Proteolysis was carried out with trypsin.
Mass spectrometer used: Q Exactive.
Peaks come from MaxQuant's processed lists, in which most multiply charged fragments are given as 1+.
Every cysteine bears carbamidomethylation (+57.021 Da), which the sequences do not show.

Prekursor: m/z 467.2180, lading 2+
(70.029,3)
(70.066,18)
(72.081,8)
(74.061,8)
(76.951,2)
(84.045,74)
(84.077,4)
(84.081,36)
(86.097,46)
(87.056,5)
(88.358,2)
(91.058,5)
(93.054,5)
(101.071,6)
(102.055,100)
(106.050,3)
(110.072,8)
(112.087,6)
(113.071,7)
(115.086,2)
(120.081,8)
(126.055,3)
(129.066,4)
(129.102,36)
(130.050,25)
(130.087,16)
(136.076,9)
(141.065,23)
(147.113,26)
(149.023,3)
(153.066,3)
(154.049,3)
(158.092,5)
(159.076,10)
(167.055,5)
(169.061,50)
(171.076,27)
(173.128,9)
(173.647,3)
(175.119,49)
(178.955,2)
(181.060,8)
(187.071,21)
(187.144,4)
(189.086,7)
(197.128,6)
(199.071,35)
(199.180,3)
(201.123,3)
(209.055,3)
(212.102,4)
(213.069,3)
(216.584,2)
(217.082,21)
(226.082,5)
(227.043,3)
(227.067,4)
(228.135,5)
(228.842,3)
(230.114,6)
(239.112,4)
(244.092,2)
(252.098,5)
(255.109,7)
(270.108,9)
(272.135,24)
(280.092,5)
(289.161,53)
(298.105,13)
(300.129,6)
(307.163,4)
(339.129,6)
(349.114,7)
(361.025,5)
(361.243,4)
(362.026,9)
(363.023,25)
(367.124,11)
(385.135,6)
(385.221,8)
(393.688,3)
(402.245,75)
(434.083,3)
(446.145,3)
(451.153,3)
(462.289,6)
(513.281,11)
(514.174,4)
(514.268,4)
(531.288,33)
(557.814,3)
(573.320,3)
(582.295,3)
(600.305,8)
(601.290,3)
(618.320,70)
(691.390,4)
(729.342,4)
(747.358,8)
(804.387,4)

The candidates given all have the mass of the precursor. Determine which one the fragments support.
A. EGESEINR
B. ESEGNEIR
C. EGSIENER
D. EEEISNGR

Answer: A
In terms of matched b and y ions, the counts are 8 for A, 4 for B, 4 for C and 2 for D.

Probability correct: 0.99
Fragment assignments: 102.055 a1; 402.245 y3; 84.045 imm E-H2O; 618.320 y5; 289.161 y2; 169.061 b2-H2O; 175.119 y1; 86.097 imm L/I; 199.071 ES-H2O internal; 531.288 y4; 272.135 y2-NH3; 187.071 b2; 217.082 ES internal; 298.105 b3-H2O; 513.281 y4-H2O; 159.076 a2; 747.358 y6; 600.305 y5-H2O; 385.221 y3-NH3; 189.086 ES-CO internal; 112.087 imm R-NH3; 385.135 b4-H2O; 228.135 IN internal; 158.092 y1-NH3; 87.056 imm N; 514.174 b5-H2O; 804.387 y7; 601.290 y5-NH3; 393.688 y7-H2O++